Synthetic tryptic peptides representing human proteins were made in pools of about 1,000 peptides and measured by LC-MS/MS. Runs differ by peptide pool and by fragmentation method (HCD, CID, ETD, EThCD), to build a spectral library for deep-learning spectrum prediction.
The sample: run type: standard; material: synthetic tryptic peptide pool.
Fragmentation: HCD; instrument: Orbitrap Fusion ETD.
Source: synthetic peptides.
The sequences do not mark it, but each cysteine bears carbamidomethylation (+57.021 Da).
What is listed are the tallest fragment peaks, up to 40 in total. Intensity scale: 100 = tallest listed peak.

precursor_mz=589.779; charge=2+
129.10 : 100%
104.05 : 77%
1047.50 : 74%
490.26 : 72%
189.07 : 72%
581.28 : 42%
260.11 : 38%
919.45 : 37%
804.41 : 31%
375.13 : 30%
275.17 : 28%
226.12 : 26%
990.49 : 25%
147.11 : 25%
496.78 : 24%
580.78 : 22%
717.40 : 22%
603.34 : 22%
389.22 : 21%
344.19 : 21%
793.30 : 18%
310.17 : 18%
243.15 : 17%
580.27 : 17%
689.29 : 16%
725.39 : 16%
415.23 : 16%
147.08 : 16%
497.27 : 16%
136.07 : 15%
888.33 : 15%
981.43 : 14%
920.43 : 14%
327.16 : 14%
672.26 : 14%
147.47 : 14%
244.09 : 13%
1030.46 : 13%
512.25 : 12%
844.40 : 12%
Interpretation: MGADSNITNKAG, confident
PTMs: none
Monoisotopic mass: 1177.5397 Da
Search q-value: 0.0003
Measured neutral mass: 1177.543 Da
Peak labels:
129.10 : 100% <unknown>
104.05 : 77% <imm(M)>
1047.50 : 74% <y11>
490.26 : 72% <y5>
189.07 : 72% <b2>
581.28 : 42% <unknown>
260.11 : 38% <b3>
919.45 : 37% <y9>
804.41 : 31% <y8>
375.13 : 30% <b4>
275.17 : 28% <y3>
226.12 : 26% <unknown>
990.49 : 25% <y10>
147.11 : 25% <unknown>
496.78 : 24% <unknown>
580.78 : 22% <parent-H2O(2+)>
717.40 : 22% <y7>
603.34 : 22% <y6>
389.22 : 21% <y4>
344.19 : 21% <int. TNK>
793.30 : 18% <unknown>
310.17 : 18% <unknown>
243.15 : 17% <int. NK>
580.27 : 17% <unknown>
689.29 : 16% <b7>
725.39 : 16% <unknown>
415.23 : 16% <int. TNKA>
147.08 : 16% <y2>
497.27 : 16% <unknown>
136.07 : 15% <unknown>
888.33 : 15% <unknown>
981.43 : 14% <unknown>
920.43 : 14% <unknown>
327.16 : 14% <unknown>
672.26 : 14% <b7-NH3>
147.47 : 14% <unknown>
244.09 : 13% <int. GAD>
1030.46 : 13% <unknown>
512.25 : 12% <unknown>
844.40 : 12% <unknown>